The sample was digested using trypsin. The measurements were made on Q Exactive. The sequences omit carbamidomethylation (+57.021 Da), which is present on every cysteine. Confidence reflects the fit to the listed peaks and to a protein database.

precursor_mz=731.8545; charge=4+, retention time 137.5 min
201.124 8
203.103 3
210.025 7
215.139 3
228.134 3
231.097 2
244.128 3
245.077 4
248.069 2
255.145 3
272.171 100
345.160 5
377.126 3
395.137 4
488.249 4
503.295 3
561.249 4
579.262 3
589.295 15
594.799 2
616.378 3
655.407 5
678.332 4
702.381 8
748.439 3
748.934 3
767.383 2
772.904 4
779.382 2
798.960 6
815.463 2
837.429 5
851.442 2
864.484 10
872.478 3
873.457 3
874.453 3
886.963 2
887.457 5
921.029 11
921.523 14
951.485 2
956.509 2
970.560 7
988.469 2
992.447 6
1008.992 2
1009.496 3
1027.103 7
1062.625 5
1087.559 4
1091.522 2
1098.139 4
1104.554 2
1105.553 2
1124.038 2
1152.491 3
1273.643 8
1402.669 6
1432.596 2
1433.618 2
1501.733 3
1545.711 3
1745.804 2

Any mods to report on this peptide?
No modification to report.

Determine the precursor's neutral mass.
Neutral mass: 2923.389 Da; formula: (m/z − 1.00728) × 4.

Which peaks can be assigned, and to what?
201.124 [internal VT], 203.103 [internal TT], 215.139 [internal LT], 231.097 [internal TE], 245.077 [internal ED], 248.069 [internal CS], 255.145 [y2-NH3], 272.171 [y2], 345.160 [b3], 377.126 [internal CSF-H2O], 395.137 [internal CSF], 488.249 [y4], 561.249 [b5-H2O], 579.262 [b5], 589.295 [y5], 678.332 [b6], 702.381 [y6], 772.904 [y13++], 779.382 [b7], 815.463 [y7], 837.429 [y14++], 872.478 [y8], 886.963 [y15++], 951.485 [y16++], 1008.992 [y17++], 1009.496 [y17++ isotope], 1124.038 [y19++], 1152.491 [b10]

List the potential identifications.
ALCSFVTEDEVEWMRQAGLLTTDPR
Probability correct: 99%